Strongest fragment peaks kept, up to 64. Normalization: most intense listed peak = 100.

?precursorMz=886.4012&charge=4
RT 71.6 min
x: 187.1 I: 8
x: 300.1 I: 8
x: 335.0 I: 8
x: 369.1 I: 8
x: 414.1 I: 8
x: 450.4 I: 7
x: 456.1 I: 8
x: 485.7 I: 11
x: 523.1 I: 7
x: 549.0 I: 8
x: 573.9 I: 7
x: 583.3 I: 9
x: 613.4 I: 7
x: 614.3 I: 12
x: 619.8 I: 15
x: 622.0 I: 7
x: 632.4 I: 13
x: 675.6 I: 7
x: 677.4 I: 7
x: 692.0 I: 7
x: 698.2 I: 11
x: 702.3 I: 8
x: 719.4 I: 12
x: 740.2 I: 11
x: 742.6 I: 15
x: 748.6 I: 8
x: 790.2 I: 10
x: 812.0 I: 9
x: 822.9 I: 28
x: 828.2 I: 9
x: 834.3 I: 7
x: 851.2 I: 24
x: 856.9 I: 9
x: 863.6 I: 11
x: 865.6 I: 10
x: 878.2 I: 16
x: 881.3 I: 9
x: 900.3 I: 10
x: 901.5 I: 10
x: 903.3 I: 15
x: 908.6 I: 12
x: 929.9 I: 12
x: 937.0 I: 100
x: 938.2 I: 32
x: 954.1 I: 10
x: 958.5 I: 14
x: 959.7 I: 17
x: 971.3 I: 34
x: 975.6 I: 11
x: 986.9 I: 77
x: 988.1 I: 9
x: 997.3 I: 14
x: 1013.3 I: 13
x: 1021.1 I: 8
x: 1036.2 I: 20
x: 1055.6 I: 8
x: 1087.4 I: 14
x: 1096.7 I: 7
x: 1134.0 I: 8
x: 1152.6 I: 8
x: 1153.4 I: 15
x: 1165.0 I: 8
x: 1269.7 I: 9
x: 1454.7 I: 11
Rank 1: unknown

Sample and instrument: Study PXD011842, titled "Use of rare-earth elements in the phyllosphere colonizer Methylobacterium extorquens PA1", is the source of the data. Sampled organism(s): Methylorubrum extorquens PA1. The sample: strain: PA1; material: bacterial cells. Digestion of the proteins employed trypsin. Spectra were acquired by HCD fragmentation; the instrument was Orbitrap Fusion. Fragment tolerance: 0.5 m/z.